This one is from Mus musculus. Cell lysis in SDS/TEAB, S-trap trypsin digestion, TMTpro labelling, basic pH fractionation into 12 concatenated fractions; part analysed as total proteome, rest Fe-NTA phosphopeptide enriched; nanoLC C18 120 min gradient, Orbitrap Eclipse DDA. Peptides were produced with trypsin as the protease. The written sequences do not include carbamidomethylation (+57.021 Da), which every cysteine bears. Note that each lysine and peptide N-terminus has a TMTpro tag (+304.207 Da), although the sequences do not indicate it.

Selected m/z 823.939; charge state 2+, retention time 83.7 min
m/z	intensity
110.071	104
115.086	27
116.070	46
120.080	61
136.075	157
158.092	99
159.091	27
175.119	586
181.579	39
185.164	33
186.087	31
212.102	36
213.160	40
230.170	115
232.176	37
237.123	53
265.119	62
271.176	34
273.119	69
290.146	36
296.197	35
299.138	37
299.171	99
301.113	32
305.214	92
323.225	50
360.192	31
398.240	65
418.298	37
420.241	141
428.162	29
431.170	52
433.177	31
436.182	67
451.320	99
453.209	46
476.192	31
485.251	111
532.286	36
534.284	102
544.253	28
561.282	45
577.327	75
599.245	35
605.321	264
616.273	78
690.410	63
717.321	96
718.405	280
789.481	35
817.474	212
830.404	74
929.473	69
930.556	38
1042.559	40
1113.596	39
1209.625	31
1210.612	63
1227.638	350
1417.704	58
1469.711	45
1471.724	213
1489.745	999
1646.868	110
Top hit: DNALVITYYDR, probability 99%
Formula: C68[13C]7H116N16[15N]2O23 | Bonds covered: 10 of 10 | Protein match: Zinc finger protein ZPR1 (Zpr1, Q62384) | Position in protein: 214-224 | Precursor neutral mass: 1645.863 Da | Order not shown by the fragments: none
Peak assignments:
136.075	imm Y
158.092	y(1)-NH3
175.119	y(1)
185.164	internal-LV-CO
186.087	internal-NA
213.160	internal-LV
237.123	internal-TY-CO
265.119	internal-TY
273.119	y(2)-NH3
290.146	y(2)
299.171	internal-NAL
305.214	whole tag
398.240	internal-NALV
420.241	b(1)
436.182	y(3)-NH3
453.209	y(3)
534.284	b(2)
577.327	a(3)
599.245	y(4)-NH3
605.321	b(3)
616.273	y(4)
690.410	a(4)
717.321	y(5)
718.405	b(4)
789.481	a(5)
817.474	b(5)
830.404	y(6)
929.473	y(7)
930.556	b(6)
1042.559	y(8)
1113.596	y(9)
1209.625	y(10)-H2O
1210.612	y(10)-NH3
1227.638	y(10)
1646.868	prec